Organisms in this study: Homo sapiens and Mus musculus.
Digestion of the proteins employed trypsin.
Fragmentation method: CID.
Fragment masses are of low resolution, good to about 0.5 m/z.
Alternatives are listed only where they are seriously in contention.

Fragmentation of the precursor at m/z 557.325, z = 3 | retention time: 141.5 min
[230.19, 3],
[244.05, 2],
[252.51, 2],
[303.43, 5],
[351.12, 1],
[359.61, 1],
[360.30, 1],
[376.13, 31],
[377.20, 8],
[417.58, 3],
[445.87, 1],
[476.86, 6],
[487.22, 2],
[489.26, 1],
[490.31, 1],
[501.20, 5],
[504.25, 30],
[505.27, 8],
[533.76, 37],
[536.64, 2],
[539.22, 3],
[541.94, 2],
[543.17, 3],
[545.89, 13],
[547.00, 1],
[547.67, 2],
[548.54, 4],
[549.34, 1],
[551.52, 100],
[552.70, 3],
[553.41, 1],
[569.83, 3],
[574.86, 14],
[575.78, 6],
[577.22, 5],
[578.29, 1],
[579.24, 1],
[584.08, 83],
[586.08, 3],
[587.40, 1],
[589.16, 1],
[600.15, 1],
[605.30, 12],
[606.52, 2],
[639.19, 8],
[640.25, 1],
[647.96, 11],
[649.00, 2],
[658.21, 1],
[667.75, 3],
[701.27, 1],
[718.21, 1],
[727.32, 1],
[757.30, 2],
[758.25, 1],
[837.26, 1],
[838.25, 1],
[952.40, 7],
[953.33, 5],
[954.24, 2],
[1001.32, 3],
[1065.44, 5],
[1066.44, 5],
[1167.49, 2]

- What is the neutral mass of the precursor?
  From (m/z − 1.00728) × 3 we get 1668.953 Da.

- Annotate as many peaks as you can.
  376.13 y1 | 504.25 y2 | 605.30 y3 | 377.20 b1 | 577.22 b3 | 952.40 b6 | 476.86 b6^2 | 1065.44 b7 | 533.76 b7^2 | 584.08 b8^2 | 647.96 b9^2 | 487.22 y2-NH3 | 574.86 b8-H2O^2 | 551.52 parent-H2O^3 | 505.27 y2+i | 578.29 b3+i | 953.33 b6+i

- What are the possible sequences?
  * (tmt)-FLSPYDLTQK(tmt) (confident, 99%)